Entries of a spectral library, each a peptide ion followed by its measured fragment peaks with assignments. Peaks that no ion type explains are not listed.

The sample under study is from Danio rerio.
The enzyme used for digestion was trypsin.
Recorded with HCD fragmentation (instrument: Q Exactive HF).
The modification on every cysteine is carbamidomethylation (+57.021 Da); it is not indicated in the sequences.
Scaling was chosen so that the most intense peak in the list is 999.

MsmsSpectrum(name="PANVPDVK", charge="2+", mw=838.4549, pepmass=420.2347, peaks=[(141.1023,498,"a(2)"),(147.1131,449,"y(1)"),(169.0973,343,"b(2)"),(213.0857,102,"internal PD"),(228.1704,110,"y(2)-H2O"),(246.1812,999,"y(2)"),(283.1396,500,"b(3)"),(312.1576,110,"internal VPD"),(354.2132,351,"a(4)"),(382.2089,288,"b(4)"),(458.2631,617,"y(4)"),(594.2819,143,"b(6)"),(671.3748,346,"y(6)"),(742.4086,319,"y(7)")])
Estimated confidence: near certain

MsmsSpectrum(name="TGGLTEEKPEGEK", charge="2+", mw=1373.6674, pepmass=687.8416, peaks=[(147.1128,213,"y(1)"),(159.0768,162,"b(2)"),(216.0984,741,"b(3)"),(228.1342,158,"internal GGL"),(301.1867,452,"a(4)"),(329.1823,215,"b(4)"),(333.1766,244,"y(3)"),(412.2195,192,"b(5)-H2O"),(430.2331,143,"b(5)"),(523.7516,369,"y(9)++"),(531.2801,111,"a(6)"),(541.2616,267,"b(6)-H2O"),(559.2732,973,"b(6)"),(580.2943,142,"y(10)++"),(608.8079,434,"y(11)++"),(637.3149,295,"y(12)++"),(670.2986,149,"b(7)-H2O"),(678.8387,608,"precursor-H2O++"),(816.4124,388,"b(8)"),(927.4324,189,"y(8)-H2O"),(945.4529,519,"y(8)"),(1046.4993,999,"y(9)"),(1159.5746,131,"y(10)"),(1228.5648,112,"b(12)")])
Estimated confidence: near certain